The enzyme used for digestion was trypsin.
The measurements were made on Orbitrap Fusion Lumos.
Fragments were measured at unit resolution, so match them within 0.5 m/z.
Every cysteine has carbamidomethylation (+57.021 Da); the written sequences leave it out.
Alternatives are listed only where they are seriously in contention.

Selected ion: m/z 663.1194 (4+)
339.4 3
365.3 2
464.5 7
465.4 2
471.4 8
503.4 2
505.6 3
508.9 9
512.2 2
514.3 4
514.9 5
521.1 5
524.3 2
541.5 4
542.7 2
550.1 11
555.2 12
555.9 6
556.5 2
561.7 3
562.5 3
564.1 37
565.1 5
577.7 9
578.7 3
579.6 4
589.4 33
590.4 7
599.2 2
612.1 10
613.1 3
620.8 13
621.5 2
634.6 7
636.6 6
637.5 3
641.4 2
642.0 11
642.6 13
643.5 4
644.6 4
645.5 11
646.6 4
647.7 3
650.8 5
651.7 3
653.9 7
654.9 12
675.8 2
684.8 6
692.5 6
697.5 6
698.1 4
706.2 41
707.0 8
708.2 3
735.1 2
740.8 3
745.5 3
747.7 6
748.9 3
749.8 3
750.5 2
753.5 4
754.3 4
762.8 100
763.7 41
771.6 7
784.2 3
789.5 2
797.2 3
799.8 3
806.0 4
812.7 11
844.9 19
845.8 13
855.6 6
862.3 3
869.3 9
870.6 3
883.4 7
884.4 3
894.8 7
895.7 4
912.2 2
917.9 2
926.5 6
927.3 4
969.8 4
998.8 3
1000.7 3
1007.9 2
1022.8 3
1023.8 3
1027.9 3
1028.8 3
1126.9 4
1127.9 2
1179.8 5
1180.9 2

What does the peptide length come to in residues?
22 residues long.

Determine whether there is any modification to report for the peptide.
Yes, it bears oxidation on M21.

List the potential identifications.
KPIPSIYNNVLQELLVQQHLM[+15.9949]R
Posterior probability: 99%

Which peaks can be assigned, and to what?
577.7: y9 2+
642.0: y10 2+
706.2: y11 2+
762.8: y12 2+
508.9: y12 3+
869.3: y14 2+
339.4: b3
564.1: b10 2+
620.8: b11 2+
555.2: y4-NH3

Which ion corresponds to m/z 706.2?
The ion y11 2+ gives the peak at m/z 706.2; it corresponds to the last 11 residues (QELLVQQHLMR), charge 2+.

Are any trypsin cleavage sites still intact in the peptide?
Zero missed sites.

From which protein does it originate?
Uncharacterized protein (SELMODRAFT_122474, D8SQ91), residues 18 to 39.

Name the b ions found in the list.
b3, b10 and b11.